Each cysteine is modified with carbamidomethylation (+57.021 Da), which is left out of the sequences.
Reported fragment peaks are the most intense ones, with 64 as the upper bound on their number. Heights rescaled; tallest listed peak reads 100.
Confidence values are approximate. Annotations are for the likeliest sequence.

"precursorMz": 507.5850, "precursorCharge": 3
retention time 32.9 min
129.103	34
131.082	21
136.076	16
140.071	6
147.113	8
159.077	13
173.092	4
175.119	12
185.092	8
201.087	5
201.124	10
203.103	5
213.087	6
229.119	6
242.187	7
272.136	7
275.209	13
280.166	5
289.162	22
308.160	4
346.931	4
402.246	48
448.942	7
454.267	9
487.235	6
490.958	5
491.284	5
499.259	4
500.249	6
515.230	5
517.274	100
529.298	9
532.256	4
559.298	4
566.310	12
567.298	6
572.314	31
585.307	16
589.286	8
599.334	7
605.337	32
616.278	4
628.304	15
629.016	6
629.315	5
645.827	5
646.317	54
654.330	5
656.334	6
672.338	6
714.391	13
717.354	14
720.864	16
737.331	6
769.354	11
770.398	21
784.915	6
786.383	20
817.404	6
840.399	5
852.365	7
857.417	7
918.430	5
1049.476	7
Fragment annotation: 173.092 -> internal AE-CO, 175.119 -> y(1), 201.087 -> internal AE, 201.124 -> internal DL-CO, 203.103 -> a(2), 213.087 -> b(2)-H2O, 229.119 -> internal DL, 242.187 -> internal LK, 272.136 -> y(2)-NH3, 289.162 -> y(2), 402.246 -> y(3), 454.267 -> b(4)-H2O, 499.259 -> y(4)-H2O, 500.249 -> y(4)-NH3, 517.274 -> y(4), 585.307 -> b(5)-H2O, 589.286 -> y(10)^2, 628.304 -> y(5)-H2O, 645.827 -> y(11)^2, 646.317 -> y(5), 672.338 -> b(6)-H2O, 717.354 -> y(6), 786.383 -> b(7)-H2O, 857.417 -> b(8)-H2O, 918.430 -> y(8), 1049.476 -> y(9)
Top hit: ETLKMSNAEDLNR
Confidence: 99%
Runners-up: none found
Formula: C61H105N19O24S
Error: +2.0 ppm
From protein: MAU2 chromatid cohesion factor homolog (MAU2, Q9Y6X3)
Location: 484-496
Taxon: Homo sapiens

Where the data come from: The material is from Homo sapiens. Proteins were cut into peptides with trypsin. Note that fragmentation was by HCD.